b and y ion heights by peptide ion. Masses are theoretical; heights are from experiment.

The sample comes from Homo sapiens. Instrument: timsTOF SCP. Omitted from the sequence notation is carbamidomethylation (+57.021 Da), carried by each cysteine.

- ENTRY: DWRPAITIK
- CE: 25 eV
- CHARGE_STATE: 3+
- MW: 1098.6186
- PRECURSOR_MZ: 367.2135
No.,Ion m/z,Int.,assignment
1,260.20,71,y2
2,361.24,81,y3
3,399.76,73,y7²⁺
4,458.21,82,b3
5,492.80,71,y8²⁺
6,545.37,39,y5
7,555.27,60,b4
8,626.30,100,b5
9,642.42,39,y6
10,739.39,40,b6

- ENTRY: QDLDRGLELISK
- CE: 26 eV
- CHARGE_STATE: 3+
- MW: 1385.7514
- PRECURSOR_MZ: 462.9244
No.,Ion m/z,Int.,assignment
1,347.23,96,y3
2,351.72,88,y6²⁺
3,458.28,41,y8²⁺
4,460.31,45,y4
5,515.80,86,y9²⁺
6,572.34,84,y10²⁺
7,589.36,39,y5
8,620.83,59,b11²⁺
9,629.85,100,y11²⁺
10,927.45,62,b8

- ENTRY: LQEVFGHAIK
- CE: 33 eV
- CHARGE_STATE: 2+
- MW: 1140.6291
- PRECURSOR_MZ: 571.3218
No.,Ion m/z,Int.,assignment
1,260.20,30,y2
2,331.23,15,y3
3,371.19,38,b3
4,468.29,21,y4
5,470.26,56,b4
6,525.31,31,y5
7,617.33,37,b5
8,672.38,33,y6
9,771.45,100,y7
10,811.41,22,b7
11,882.45,23,b8
12,900.49,43,y8
13,1028.55,22,y9

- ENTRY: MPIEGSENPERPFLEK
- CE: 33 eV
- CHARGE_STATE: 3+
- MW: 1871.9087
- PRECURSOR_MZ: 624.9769
No.,Ion m/z,Int.,assignment
1,276.16,23,y2
2,342.18,33,b3
3,395.23,54,y6²⁺
4,471.23,28,b4
5,508.28,42,y8²⁺
6,528.25,44,b5
7,536.31,36,y4
8,565.30,61,y9²⁺
9,629.82,50,y10²⁺
10,633.36,26,y5
11,673.34,33,y11²⁺
12,701.85,72,y12²⁺
13,742.85,40,b13²⁺
14,766.37,100,y13²⁺
15,789.46,46,y6
16,799.39,57,b14²⁺
17,822.92,26,y14²⁺
18,858.37,35,b8
19,871.44,39,y15²⁺
20,918.50,21,y7
21,1015.56,46,y8
22,1129.60,15,y9

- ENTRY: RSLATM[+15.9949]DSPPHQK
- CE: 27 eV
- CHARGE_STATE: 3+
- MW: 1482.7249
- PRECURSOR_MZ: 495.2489
No.,Ion m/z,Int.,assignment
1,396.19,89,b7²⁺
2,412.23,52,y3
3,428.26,59,b4
4,509.28,48,y4
5,529.31,51,b5
6,564.26,100,y10²⁺

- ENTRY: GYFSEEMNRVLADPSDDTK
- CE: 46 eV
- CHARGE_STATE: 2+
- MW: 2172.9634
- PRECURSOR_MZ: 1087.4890
No.,Ion m/z,Int.,assignment
1,363.19,49,y3
2,455.19,62,b4
3,662.30,89,y6
4,777.33,100,y7
5,848.36,58,y8
6,1114.46,47,b9

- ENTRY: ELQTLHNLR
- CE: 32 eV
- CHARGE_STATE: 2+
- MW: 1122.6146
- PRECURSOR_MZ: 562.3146
No.,Ion m/z,Int.,assignment
1,371.19,24,b3
2,402.25,31,y3
3,472.24,23,b4
4,539.30,100,y4
5,652.39,26,y5
6,753.44,20,y6
7,881.50,17,y7
8,994.58,13,y8

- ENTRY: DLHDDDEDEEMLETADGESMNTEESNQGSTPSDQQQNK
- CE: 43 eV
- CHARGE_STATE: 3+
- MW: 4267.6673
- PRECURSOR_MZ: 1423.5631
No.,Ion m/z,Int.,assignment
1,389.21,100,y3
2,481.20,76,b4
3,517.27,41,y4
4,759.84,8,y14²⁺
5,760.36,50,y6
6,944.44,95,y8
7,1213.41,44,b10
8,1256.01,85,y23²⁺
9,1419.52,93,b25²⁺

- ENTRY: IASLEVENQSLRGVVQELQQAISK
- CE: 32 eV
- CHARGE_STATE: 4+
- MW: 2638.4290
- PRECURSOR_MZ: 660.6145
No.,Ion m/z,Int.,assignment
1,272.16,55,b3
2,546.32,41,y5
3,674.38,56,y6
4,699.37,41,b13²⁺
5,742.40,57,b7
6,787.47,37,y7
7,862.47,72,b16²⁺
8,916.51,11,y8
9,926.99,100,b17²⁺

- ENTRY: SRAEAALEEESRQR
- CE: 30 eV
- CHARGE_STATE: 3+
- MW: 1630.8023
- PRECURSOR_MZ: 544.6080
No.,Ion m/z,Int.,assignment
1,244.14,36,b2
2,273.66,41,y4²⁺
3,293.65,67,b6²⁺
4,303.18,59,y2
5,338.18,57,y5²⁺
6,350.19,57,b7²⁺
7,402.70,48,y6²⁺
8,414.71,32,b8²⁺
9,444.22,35,b4
10,459.28,27,y3
11,467.22,52,y7²⁺
12,515.26,52,b5
13,523.76,100,y8²⁺
14,543.76,4,b10²⁺
15,546.31,20,y4
16,559.28,46,y9²⁺
17,586.29,75,b6
18,587.27,36,b11²⁺
19,594.80,96,y10²⁺
20,659.32,59,y11²⁺
21,665.32,49,b12²⁺
22,675.35,47,y5
23,694.84,44,y12²⁺
24,699.38,35,b7
25,729.35,41,b13²⁺
26,804.40,26,y6
27,828.42,26,b8
28,933.44,31,y7
29,957.46,13,b9
30,1086.51,20,b10